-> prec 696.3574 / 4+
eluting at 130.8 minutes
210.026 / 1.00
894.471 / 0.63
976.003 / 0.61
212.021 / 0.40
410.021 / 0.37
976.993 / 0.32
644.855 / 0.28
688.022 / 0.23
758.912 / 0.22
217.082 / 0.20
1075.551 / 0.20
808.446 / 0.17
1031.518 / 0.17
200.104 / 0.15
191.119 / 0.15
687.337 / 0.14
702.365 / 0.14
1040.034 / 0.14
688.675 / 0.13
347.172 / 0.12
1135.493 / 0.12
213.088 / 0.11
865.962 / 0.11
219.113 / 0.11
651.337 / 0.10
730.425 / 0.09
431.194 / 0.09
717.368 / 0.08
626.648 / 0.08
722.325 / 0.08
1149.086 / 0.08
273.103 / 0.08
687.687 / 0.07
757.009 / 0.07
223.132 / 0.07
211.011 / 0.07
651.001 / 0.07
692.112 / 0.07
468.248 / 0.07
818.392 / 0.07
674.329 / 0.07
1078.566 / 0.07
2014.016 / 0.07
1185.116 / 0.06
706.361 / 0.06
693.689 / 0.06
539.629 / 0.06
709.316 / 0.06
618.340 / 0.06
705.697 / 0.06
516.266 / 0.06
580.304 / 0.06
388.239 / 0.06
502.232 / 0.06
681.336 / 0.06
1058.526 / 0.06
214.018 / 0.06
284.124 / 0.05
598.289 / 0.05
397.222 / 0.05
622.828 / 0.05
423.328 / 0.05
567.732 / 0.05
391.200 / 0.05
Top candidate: ALETAFAQYGDVIDSKIINDRETGR
Chance of being right: 0.90
Mods: none | Monoisotopic mass: 2781.3933 Da | Intensity explained: 38% | Backbone bonds with an ion: 11 of 24 | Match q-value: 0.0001 | Measured neutral mass: 2781.400 Da | Order not shown by the fragments: A1-A5, S15-D20, R21-R25
Peak annotations: 618.340: y5; 644.855: y11²⁺; 702.365: y12²⁺; 758.912: y13²⁺; 808.446: y14²⁺; 865.962: y15²⁺; 894.471: y16²⁺; 976.003: y17²⁺; 651.001: y17³⁺; 1040.034: y18²⁺; 693.689: y18³⁺; 1075.551: y19²⁺; 717.368: y19³⁺; 1149.086: y20²⁺; 1031.518: y18-NH3²⁺; 468.248: b5-H2O; 347.172: int(FAQ); 391.200: int(TAFA); 502.232: int(DRET); 651.337: y17³⁺ iso1

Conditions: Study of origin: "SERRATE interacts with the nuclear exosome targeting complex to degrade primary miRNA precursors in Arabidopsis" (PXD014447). The sample was obtained from Arabidopsis thaliana. Protein cleavage by trypsin. What were the spectra measured on? Q Exactive.